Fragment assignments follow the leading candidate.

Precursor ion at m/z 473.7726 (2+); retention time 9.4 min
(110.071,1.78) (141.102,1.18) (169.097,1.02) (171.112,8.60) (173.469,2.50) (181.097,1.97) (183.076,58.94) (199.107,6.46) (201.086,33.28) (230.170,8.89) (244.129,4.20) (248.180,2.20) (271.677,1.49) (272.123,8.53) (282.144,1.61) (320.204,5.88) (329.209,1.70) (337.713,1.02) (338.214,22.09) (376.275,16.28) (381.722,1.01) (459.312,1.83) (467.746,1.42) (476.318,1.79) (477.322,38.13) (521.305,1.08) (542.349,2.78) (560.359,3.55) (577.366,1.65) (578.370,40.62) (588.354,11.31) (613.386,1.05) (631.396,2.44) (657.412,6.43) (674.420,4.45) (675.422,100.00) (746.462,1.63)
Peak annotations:
- y1 +K[TMT6plex], 376.28
- y2 +T, 477.32
- y3 +T, 578.37
- y4 +P, 675.42
- y4 2+, 338.21
- y5 +A, 746.46
- b2 +[Acetyl]-SA, 201.09
- b3 +A, 272.12
- y2-H2O, 459.31
- y3-H2O, 560.36
- y4-H2O, 657.41
- y4-H2O 2+, 329.21
- b2-H2O, 183.08
- a3, 244.13
- internal AP-CO, 141.10
- internal AP, 169.10
- internal PT-CO, 171.11
- internal PT-H2O, 181.10
- internal PT, 199.11
- cleaved tag, 230.17
First choice: [Acetyl]-SAAPTTK[TMT6plex] (firm)
Mods: acetylation on the N-terminus and a TMT 6/10/11-plex tag on K7
Precursor mass error: -2.9 ppm
Matched intensity: 89%
Protein's organism: Chaetomium thermophilum
Neutral mass: 945.531 Da
Residues whose order the peaks leave open: S1-A2

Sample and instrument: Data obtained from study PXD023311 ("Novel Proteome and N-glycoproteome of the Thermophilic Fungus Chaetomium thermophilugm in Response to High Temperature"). Taxon: Thermochaetoides thermophila. Sample details: strain: CGMCC 3.17990; material: mycelium; medium: CCM medium; time: 3 days growth; temperature: 30, 50 and 55 °C mixed in one TMT set; fraction: 10. Enzyme: trypsin. Setup: Q Exactive Plus, HCD.